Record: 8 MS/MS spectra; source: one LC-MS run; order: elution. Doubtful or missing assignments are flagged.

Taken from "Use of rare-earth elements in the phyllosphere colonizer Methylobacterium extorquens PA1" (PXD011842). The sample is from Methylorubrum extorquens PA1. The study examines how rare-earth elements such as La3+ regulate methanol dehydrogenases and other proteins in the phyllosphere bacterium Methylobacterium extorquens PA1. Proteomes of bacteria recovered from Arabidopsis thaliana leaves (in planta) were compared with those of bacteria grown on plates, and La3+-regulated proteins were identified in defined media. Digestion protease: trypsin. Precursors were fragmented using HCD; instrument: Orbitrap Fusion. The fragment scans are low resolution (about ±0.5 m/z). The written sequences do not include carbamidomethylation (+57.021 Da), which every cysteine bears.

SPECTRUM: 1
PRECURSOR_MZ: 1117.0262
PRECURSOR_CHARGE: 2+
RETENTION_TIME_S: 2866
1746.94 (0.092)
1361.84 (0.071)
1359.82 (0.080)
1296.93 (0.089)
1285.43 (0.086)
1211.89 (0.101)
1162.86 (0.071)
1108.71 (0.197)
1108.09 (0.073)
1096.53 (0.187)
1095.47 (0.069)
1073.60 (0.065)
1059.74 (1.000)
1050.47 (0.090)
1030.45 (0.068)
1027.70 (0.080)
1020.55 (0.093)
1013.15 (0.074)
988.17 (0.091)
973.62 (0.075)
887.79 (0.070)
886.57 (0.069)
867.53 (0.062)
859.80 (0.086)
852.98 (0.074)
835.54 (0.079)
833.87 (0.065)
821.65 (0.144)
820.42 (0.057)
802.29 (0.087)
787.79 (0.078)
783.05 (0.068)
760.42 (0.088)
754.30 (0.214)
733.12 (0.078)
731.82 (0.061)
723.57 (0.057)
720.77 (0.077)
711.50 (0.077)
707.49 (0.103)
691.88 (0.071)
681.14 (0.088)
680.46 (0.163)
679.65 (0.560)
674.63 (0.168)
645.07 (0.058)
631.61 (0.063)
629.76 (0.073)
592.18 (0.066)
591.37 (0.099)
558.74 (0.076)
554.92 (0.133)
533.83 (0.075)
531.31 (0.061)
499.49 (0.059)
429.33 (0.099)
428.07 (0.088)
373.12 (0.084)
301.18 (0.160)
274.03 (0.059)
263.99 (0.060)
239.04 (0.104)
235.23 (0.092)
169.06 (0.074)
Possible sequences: no peptide assigned
Observed mass: 2232.038 Da

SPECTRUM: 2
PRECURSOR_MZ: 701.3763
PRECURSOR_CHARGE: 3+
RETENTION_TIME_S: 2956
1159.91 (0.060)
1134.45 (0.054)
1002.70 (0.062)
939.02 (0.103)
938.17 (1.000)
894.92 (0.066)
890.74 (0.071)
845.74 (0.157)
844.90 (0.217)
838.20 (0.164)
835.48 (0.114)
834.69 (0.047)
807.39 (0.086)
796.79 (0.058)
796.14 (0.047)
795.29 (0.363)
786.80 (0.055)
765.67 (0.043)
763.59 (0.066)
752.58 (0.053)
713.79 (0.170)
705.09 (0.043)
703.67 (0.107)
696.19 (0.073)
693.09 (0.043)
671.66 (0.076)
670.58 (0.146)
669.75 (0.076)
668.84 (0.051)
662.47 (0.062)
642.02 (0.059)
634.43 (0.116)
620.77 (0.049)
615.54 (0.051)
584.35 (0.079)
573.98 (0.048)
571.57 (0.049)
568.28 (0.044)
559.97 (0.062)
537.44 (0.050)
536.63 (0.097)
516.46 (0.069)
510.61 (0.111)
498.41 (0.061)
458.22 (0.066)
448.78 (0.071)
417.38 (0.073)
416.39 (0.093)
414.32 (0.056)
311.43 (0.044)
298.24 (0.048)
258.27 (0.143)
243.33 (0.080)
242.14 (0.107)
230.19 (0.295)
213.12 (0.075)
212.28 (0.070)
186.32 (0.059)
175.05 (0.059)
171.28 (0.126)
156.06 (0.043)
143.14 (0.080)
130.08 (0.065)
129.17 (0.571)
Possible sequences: not identified
Observed mass: 2101.107 Da

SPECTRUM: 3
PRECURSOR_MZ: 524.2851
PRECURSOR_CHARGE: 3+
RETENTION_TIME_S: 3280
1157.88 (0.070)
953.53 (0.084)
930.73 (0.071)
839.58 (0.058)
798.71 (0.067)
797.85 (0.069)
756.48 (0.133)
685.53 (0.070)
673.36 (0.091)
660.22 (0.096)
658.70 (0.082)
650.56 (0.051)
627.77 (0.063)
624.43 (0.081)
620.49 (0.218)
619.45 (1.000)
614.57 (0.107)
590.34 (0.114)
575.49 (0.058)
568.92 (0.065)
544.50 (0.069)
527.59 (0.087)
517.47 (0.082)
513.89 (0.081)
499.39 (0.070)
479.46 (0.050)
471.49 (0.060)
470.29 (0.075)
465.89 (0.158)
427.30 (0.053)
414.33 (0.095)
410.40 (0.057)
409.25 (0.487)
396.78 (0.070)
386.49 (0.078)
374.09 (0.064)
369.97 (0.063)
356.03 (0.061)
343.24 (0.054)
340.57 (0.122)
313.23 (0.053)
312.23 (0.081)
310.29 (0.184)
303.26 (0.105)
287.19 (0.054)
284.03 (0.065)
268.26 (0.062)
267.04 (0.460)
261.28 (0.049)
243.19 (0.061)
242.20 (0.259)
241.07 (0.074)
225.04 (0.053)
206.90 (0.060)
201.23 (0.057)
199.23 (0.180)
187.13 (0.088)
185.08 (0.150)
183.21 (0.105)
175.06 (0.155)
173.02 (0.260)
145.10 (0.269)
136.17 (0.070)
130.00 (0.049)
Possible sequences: no confident match
Observed mass: 1569.833 Da

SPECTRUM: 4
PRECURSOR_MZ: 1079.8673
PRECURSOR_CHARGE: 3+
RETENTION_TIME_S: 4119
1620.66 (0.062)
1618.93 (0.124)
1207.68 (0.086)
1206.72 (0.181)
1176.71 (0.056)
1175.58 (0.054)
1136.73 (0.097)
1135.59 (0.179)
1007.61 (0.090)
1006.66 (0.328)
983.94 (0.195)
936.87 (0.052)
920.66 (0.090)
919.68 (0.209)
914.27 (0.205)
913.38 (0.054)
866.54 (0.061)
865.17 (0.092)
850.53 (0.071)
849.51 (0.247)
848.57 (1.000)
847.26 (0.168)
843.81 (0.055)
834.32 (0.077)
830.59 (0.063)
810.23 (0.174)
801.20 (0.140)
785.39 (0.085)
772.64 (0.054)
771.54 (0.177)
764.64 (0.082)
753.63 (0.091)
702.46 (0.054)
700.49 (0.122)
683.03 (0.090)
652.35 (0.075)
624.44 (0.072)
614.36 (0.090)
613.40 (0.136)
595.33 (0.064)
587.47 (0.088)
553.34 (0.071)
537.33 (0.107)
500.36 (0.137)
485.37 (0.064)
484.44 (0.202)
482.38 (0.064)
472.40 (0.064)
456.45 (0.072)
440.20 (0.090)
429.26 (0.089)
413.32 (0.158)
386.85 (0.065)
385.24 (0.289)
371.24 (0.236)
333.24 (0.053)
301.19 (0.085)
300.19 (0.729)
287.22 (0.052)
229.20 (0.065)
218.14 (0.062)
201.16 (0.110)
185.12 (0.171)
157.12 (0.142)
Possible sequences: no reliable match
Observed mass: 3236.580 Da

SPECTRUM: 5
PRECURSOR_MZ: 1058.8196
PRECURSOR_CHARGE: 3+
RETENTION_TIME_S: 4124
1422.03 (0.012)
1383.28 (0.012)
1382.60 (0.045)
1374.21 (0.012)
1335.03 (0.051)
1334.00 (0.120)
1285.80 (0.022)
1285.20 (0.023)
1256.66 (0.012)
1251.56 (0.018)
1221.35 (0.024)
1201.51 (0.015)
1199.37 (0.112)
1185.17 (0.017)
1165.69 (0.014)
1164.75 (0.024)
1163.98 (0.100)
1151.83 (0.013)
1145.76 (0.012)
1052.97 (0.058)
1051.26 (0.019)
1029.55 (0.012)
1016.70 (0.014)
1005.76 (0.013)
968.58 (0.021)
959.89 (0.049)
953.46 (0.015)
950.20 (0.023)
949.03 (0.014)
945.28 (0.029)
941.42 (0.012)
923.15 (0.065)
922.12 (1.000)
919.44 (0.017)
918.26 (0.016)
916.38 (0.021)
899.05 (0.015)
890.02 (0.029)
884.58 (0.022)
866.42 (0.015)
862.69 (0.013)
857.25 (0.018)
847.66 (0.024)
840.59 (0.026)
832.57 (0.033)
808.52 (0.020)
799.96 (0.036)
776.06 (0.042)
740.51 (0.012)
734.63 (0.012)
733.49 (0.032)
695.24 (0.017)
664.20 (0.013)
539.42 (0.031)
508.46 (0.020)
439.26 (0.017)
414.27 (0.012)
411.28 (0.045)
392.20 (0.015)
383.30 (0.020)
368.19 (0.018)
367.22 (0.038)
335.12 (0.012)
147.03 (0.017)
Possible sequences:
#1 AKPLHLLGYGDDGEAEPDPGHDPRMEEASA: low
Observed mass: 3173.437 Da
Peaks accounted for:
1199.37  y11
922.12  y26^3
1163.98  y22-H2O^2
1052.97  prec-H2O^3

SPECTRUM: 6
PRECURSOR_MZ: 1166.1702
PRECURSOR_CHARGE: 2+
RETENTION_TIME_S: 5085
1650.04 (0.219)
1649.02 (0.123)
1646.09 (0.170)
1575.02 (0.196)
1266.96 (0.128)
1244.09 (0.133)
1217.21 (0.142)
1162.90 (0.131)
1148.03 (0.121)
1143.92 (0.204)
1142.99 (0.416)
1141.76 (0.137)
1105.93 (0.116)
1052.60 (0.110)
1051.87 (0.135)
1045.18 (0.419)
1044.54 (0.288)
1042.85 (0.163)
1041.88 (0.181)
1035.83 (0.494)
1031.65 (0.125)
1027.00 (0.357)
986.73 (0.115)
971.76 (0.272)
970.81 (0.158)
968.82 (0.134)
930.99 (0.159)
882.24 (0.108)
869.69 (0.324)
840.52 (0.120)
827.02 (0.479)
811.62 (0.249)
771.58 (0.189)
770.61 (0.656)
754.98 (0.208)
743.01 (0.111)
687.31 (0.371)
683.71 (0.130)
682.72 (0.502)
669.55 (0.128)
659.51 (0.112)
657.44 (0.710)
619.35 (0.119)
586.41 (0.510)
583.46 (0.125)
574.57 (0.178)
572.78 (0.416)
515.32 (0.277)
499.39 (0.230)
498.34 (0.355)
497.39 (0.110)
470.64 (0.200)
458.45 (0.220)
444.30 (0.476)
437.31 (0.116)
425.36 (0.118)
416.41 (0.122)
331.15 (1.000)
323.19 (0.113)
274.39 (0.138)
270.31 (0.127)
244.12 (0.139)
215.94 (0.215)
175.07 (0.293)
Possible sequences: no confident match
Observed mass: 2330.326 Da

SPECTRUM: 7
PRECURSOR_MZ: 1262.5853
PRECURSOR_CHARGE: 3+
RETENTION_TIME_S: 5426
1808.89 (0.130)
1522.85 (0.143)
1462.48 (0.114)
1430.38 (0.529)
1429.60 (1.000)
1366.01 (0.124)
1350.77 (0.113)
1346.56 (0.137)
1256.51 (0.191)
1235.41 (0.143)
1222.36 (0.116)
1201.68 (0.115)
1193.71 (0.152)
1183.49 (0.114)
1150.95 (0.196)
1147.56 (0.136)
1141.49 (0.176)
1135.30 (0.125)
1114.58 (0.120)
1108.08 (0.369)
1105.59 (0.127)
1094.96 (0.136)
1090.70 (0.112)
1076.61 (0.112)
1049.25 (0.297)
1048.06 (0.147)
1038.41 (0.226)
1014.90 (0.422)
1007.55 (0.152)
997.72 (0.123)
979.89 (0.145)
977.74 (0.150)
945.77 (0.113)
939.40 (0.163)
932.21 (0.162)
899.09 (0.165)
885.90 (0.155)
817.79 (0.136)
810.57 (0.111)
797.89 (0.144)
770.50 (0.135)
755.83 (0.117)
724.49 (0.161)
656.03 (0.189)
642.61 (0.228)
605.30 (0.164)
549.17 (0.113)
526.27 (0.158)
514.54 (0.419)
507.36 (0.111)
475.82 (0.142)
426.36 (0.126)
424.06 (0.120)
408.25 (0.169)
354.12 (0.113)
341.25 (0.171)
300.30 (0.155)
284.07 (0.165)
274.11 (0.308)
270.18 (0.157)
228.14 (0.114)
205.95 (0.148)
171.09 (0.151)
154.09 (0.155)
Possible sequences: none found
Observed mass: 3784.734 Da

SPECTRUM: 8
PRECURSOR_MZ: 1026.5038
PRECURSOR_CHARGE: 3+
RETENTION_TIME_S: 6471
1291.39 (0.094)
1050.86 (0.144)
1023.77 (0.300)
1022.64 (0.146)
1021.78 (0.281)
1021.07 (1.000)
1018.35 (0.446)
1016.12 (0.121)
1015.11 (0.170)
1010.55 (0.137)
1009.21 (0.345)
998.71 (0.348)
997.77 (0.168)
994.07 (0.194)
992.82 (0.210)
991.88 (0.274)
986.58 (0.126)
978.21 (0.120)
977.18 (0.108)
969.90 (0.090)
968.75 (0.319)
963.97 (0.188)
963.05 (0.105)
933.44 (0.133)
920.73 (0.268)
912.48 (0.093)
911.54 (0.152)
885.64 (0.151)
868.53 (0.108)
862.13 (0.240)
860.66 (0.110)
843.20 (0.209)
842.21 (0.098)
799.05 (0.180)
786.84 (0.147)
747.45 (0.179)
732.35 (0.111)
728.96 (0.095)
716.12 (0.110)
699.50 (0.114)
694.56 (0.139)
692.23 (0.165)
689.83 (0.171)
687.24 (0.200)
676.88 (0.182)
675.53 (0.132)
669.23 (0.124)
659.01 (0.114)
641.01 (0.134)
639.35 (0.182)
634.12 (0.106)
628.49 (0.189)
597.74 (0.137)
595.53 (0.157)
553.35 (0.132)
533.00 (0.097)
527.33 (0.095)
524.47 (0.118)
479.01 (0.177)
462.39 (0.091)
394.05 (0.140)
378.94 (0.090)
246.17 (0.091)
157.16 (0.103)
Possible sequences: no confident match
Observed mass: 3076.490 Da